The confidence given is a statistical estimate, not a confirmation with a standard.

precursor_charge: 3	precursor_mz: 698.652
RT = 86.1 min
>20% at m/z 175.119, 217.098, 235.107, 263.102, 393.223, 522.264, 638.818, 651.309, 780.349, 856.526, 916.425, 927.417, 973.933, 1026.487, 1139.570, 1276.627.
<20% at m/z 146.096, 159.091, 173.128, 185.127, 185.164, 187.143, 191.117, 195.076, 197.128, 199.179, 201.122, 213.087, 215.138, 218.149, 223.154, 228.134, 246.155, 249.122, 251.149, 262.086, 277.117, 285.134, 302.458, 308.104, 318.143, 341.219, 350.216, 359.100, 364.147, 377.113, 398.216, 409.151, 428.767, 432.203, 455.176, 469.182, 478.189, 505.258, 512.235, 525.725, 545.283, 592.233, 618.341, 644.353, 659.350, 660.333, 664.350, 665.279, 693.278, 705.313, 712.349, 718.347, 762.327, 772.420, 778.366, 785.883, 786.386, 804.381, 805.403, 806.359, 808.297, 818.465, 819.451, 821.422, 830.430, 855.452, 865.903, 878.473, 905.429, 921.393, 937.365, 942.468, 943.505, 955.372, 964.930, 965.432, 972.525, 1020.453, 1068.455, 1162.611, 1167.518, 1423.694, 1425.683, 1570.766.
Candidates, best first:
* FDTC[+57.0215]FFHLVFEEEFAR - confident, 99%
PTMs: carbamidomethylation on C4 | Chemical formula: C99H132N22O27S | Calculated mass: 2092.9353 Da | Matched intensity: 71% | Protein's organism: Nasonia vitripennis | Measured neutral mass: 2092.934 Da
Assigned peaks: y1 at 175.119, internal HL-CO at 223.154, a2 at 235.107, y2 at 246.155, internal FE-CO at 249.122, internal HL at 251.149, internal TC[+57.0215] at 262.086, b2 at 263.102, internal FE at 277.117, internal FH at 285.134, internal C[+57.0215]F at 308.104, internal HLV at 350.216, internal DTC[+57.0215]-H2O at 359.100, b3 at 364.147, internal DTC[+57.0215] at 377.113, y3 at 393.223, internal FHL at 398.216, internal TC[+57.0215]F at 409.151, internal FFH at 432.203, internal C[+57.0215]FF at 455.176, b7-H2O++ at 469.182, b7++ at 478.189, y4 at 522.264, b8-H2O++ at 525.725, internal FFHL at 545.283, internal C[+57.0215]FFH at 592.233, y10++ at 638.818, y5 at 651.309, y11++ at 712.349, y6 at 780.349, y12++ at 785.883, y12++ iso1 at 786.386, y13++ at 865.903, y14++ at 916.425, y7 at 927.417, b7-H2O at 937.365, b7 at 955.372, y15-H2O++ at 964.930, y15-NH3++ at 965.432, y15++ at 973.933, y8 at 1026.487, b8 at 1068.455, y9 at 1139.570, b9 at 1167.518, y10 at 1276.627, y11 at 1423.694, y12 at 1570.766

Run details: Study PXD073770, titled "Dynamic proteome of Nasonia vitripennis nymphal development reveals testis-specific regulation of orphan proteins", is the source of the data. Source organism: Nasonia vitripennis. Enzymatic digestion was performed using trypsin. Which instrument? Q Exactive HF.